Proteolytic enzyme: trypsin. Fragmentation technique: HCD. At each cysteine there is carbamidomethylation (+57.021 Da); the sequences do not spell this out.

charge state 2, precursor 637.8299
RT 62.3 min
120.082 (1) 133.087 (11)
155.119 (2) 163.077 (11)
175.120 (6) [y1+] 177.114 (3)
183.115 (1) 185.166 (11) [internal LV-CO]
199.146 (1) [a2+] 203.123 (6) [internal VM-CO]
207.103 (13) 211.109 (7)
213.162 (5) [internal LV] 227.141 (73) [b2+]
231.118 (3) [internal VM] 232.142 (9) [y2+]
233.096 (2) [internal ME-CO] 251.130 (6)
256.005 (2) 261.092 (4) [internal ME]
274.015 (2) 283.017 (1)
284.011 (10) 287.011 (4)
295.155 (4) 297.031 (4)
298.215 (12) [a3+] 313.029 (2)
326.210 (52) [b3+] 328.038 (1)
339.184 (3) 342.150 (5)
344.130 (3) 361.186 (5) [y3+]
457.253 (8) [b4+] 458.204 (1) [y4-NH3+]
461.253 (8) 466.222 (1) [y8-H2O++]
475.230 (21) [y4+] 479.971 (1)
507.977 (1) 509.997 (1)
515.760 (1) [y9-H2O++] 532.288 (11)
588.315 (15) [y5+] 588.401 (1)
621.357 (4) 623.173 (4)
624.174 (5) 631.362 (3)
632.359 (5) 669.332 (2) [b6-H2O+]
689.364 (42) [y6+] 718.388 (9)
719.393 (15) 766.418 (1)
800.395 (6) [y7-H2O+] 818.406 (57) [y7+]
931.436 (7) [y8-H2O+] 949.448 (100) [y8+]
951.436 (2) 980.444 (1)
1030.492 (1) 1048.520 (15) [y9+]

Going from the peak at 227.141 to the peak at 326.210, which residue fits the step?
Difference 99.069, in line with valine (V) (residue mass 99.068).

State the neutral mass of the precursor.
By the relation M = (m/z − 1.00728) × 2, M is 1273.645 Da.

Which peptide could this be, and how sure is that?
(ac)-ALVMETLNEGR [0.99]